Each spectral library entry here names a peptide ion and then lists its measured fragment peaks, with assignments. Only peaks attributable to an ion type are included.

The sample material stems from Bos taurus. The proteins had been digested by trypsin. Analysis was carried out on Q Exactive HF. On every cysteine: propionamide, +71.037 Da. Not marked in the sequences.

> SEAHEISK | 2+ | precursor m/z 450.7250
84.045 30 (immonium E-H2O)
84.081 418 (immonium K-NH3)
86.097 130 (immonium L/I)
101.107 46 (immonium K)
102.055 66 (immonium E)
110.071 220 (immonium H)
129.102 543 (y1-H2O)
130.086 330 (y1-NH3)
147.113 495 (y1)
181.108 47 (internal AH-CO)
189.087 999 (a2)
199.071 34 (b2-H2O)
209.104 167 (internal AH)
216.134 121 (y2-H2O)
217.082 984 (b2)
217.117 27 (y2-NH3)
234.145 350 (y2)
267.109 82 (internal HE)
270.109 31 (b3-H2O)
288.119 90 (b3)
307.169 276 (y5++)
333.682 32 (y6-H2O++)
338.146 194 (internal EAH)
342.687 647 (y6++)
347.229 123 (y3)
362.183 35 (internal HEI-H2O)
380.192 48 (internal HEI)
397.182 92 (a4)
398.203 247 (y7-H2O++)
407.209 113 (y7++)
425.177 133 (b4)
441.720 137 (precursor-H2O++)
458.259 74 (y4-H2O)
476.272 227 (y4)
526.227 44 (a5)
554.219 274 (b5)
595.325 31 (y5-H2O)
613.331 263 (y5)
666.353 37 (y6-H2O)
684.366 491 (y6)
736.326 28 (b7-H2O)
754.335 58 (b7)
Confidence in the match: firm